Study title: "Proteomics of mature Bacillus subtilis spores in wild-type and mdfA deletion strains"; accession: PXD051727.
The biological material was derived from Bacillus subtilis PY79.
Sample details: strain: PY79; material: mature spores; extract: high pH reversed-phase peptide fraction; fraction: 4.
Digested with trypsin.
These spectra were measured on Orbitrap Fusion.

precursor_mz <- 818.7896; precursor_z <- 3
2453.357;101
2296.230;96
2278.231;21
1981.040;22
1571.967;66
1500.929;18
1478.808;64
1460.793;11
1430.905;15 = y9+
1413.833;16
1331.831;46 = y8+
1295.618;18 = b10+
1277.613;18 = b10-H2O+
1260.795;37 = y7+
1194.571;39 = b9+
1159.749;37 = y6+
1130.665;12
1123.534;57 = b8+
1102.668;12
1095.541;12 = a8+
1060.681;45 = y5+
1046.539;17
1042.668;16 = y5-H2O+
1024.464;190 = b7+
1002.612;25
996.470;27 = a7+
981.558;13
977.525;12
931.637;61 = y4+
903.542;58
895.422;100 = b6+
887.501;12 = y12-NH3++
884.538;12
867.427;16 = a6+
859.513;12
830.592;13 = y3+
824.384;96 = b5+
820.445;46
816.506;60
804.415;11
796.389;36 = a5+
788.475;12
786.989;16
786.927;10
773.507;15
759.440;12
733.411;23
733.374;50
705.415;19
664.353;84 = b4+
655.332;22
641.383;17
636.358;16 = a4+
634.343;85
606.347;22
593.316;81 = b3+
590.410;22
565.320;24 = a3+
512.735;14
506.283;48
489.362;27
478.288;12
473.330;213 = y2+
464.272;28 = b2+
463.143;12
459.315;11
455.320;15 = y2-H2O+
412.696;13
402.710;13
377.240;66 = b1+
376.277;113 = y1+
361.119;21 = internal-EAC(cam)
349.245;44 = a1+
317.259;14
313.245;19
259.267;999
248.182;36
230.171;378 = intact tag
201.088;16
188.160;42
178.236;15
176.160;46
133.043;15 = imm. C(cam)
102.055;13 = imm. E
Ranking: {"(tmt)-FSEAC(cam)AEVATVETK(tmt)PK(tmt)": "99%"}
Mods: a TMT 6/10/11-plex tag on the N-terminus, carbamidomethylation on C5, a TMT 6/10/11-plex tag on K14 and a TMT 6/10/11-plex tag on K16
Mass error: +1.0 ppm
Intensity explained: 46%
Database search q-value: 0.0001
Protein match: Translation initiation factor IF-3 (infC, P55872)
Species: Bacillus subtilis
Measured neutral mass: 2453.347 Da
Stretches of unproven order: none